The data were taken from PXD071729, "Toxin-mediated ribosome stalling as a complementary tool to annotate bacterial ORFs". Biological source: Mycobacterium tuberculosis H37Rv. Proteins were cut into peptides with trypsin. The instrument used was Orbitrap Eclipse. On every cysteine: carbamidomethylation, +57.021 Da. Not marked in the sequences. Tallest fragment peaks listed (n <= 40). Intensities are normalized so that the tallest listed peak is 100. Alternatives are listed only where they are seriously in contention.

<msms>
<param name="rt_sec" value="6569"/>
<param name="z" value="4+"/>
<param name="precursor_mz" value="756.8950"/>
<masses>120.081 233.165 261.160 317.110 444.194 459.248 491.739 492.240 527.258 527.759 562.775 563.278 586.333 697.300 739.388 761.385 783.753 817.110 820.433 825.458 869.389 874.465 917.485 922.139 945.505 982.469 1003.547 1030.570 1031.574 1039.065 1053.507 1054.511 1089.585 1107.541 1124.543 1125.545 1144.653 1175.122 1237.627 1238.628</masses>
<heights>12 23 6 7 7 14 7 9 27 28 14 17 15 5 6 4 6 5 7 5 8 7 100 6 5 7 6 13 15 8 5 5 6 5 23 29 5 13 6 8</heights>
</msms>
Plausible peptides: {"FISGGDVGNTAENIFHLVLARPEGAGPGTK": "60%"}
Ion assignments:
immonium F 120.081
a2+ 233.165
b2+ 261.160
int(SGGD) 317.110
y23+++ 783.753
y16++ 825.458
y28+++ 922.139
y19++ 1003.547
y20++ 1039.065
y21++ 1089.585
y23++ 1175.122
Likely co-fragmented peptide: MPGGTPSSPGLAAILPSFPSNLR, charge 3, m/z 756.40; its peaks: b5+ 444.194, y5+ 586.333, y7+ 820.433, b10+ 869.389, y8+ 917.485, b11+ 982.469, y9+ 1030.570, b12+ 1053.507, b13+ 1124.543, b14+ 1237.627